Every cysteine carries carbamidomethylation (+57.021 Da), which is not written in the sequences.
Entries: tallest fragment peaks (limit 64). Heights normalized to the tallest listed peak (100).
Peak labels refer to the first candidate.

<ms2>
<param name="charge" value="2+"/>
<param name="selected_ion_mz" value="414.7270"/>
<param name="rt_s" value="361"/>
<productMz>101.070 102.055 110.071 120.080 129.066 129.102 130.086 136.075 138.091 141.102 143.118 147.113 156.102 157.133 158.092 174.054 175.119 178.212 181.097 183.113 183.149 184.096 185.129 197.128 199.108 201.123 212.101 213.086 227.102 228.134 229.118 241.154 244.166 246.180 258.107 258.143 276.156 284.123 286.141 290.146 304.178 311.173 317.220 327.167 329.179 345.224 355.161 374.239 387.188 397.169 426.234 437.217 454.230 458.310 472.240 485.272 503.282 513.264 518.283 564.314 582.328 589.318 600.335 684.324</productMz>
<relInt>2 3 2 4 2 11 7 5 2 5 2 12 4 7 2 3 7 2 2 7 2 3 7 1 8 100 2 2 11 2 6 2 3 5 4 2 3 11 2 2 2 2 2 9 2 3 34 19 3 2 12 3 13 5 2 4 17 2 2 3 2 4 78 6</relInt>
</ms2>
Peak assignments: [(147.113, "y1"), (246.180, "y2"), (317.220, "y3"), (374.239, "y4"), (503.282, "y5"), (600.335, "y6"), (229.118, "b2"), (129.102, "y1-H2O"), (130.086, "y1-NH3"), (485.272, "y5-H2O"), (582.328, "y6-H2O"), (201.123, "a2"), (101.070, "int. GA-CO"), (129.066, "int. GA"), (199.108, "int. PE-CO"), (227.102, "int. PE"), (228.134, "int. GAV"), (258.107, "int. EGA"), (284.123, "int. PEG"), (355.161, "int. PEGA"), (454.230, "int. PEGAV"), (102.055, "Imm-E")]
Top hit: DLPEGAVK - 99%
Mods: none
Precursor error: +0.7 ppm
Neutral mass: 827.439 Da
Order taken from the database: D1-L2

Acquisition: Enzyme used for proteolysis: trypsin. Which instrument? Orbitrap Fusion Lumos.